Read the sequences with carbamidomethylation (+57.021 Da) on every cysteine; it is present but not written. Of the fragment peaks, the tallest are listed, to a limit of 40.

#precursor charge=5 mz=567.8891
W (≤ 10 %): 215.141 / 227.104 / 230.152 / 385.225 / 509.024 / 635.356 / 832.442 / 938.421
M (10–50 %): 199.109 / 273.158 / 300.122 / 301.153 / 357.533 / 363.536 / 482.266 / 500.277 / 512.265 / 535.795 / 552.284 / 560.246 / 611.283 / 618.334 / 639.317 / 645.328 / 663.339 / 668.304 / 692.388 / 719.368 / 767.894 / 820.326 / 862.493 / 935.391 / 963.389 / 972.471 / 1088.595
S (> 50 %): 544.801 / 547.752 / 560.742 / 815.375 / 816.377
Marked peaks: 385.225 = y3 +THK | 692.388 = y6 +GHI | 862.493 = y8 +GL | 1088.595 = y10 +PE | 544.801 = y10²⁺ | 363.536 = y10³⁺ | 618.334 = y11²⁺ +F | 719.368 = y13²⁺ +SD | 767.894 = y14²⁺ +P | 512.265 = y14³⁺ | 199.109 = b2 +TP | 500.277 = b5 +TSL | 663.339 = b6 +Y | 535.795 = y10-H2O²⁺ | 482.266 = b5-H2O | 645.328 = b6-H2O | 300.122 = int. PSD | 552.284 = int. PKDPN | 639.317 = int. PKDPNS
Leading candidate: TPTSLYPKDPNSPSDFPEGLGHITHK
Posterior probability: 90%
PTMs: none
Theoretical neutral mass: 2834.3875 Da
Error: +7.6 ppm
Bond coverage: 10 of 25

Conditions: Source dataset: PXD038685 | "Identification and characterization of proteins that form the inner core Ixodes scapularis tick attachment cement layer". Species in the dataset: Ixodes scapularis and Oryctolagus cuniculus. The study identifies proteins forming the inner core layer of Ixodes scapularis attachment cement, aiming to find targets whose disruption would prevent tick feeding. Cement was isolated by laser-capture microdissection from cryosections of rabbit skin biopsies at sites where adult female ticks had been attached for 6 h or 24 h, and proteins were identified by LC-MS/MS, with unfed tick mouthparts used for comparison. Sample details: extract: urea protein extract, trypsin digest. Protease: trypsin. Which instrument? Q Exactive HF.